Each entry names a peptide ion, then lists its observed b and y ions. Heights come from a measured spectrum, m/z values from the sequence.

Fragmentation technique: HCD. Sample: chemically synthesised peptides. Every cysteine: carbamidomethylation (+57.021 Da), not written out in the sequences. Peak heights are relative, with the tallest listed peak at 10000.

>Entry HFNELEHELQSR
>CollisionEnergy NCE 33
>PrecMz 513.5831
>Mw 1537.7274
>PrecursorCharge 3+
mass/charge INTENSITY label
175.119 2042 y1
262.151 1215 y2
264.614 207 b4 2+
285.135 4949 b2
321.156 139 b5 2+
385.201 7173 y6 2+
390.210 2603 y3
399.178 707 b3
449.723 801 y7 2+
454.206 4255 b7 2+
503.294 8003 y4
506.265 1412 y8 2+
518.728 3025 b8 2+
528.220 4146 b4
570.786 724 y9 2+
575.270 545 b9 2+
627.807 3665 y10 2+
632.336 10000 y5
639.299 280 b10 2+
641.304 1996 b5
682.815 129 b11 2+
701.341 6279 y11 2+
769.395 5132 y6
770.347 5596 b6
898.438 2367 y7
907.406 166 b7
1011.522 738 y8
1140.564 423 y9
$$$$

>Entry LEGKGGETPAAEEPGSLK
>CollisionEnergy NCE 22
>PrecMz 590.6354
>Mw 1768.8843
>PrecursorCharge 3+
mass/charge INTENSITY label
147.113 453 y1
243.134 1547 b2
251.155 452 y5 2+
386.695 900 b8 2+
415.716 735 y8 2+
435.222 1190 b9 2+
470.740 4028 b10 2+
499.761 10000 y10 2+
501.303 2581 y5
506.259 2969 b11 2+
550.285 1038 y11 2+
570.780 2145 b12 2+
630.346 2563 y6
635.302 1192 b13 2+
671.336 635 b7
712.339 587 b15 2+
759.388 3125 y7
764.386 3220 y16 2+
772.384 4634 b8
830.425 3491 y8
901.463 1699 y9
940.473 956 b10
998.515 805 y10
$$$$

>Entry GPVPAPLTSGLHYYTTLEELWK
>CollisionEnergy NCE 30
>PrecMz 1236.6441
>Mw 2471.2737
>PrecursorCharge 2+
mass/charge INTENSITY label
147.113 644 y1
155.081 3699 b2
254.150 1591 b3
333.192 3401 y2
351.203 582 b4
422.240 1675 b5
446.276 1794 y3
575.319 751 y4
704.361 1462 y5
1019.541 1119 y8
1026.028 5776 y17 2+
1110.073 10000 y19 2+
1182.604 630 y9
1345.667 1713 y10
$$$$

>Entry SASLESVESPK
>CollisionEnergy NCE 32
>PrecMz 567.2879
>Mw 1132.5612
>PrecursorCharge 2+
mass/charge INTENSITY label
147.113 480 y1
159.076 5718 b2
244.166 3494 y2
246.108 3533 b3
280.158 33 y5 2+
331.198 3965 y3
359.193 281 b4
388.195 47 y7 2+
444.737 239 y8 2+
460.240 1707 y4
488.235 237 b5
559.309 1338 y5
575.267 43 b6
646.341 7051 y6
775.383 10000 y7
803.378 50 b8
888.467 3003 y8
975.499 5908 y9
1046.536 145 y10
$$$$

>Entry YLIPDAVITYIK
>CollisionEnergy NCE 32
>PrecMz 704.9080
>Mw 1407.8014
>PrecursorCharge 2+
mass/charge INTENSITY label
147.113 383 y1
260.197 322 y2
277.155 10000 b2
390.239 310 b3
423.260 472 y3
510.292 2893 y9 2+
524.308 1432 y4
566.834 332 y10 2+
637.392 1099 y5
673.356 34 b6
736.460 397 y6
772.424 31 b7
807.497 1109 y7
922.524 963 y8
986.556 76 b9
1019.577 8169 y9
1132.661 808 y10
1245.745 73 y11
$$$$

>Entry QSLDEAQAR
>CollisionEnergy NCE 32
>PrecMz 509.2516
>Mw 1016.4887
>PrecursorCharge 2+
mass/charge INTENSITY label
175.119 2783 y1
216.098 1616 b2
246.156 2230 y2
374.215 2227 y3
445.252 6738 y4
574.294 7095 y5
689.321 10000 y6
802.405 4573 y7
889.437 3030 y8
$$$$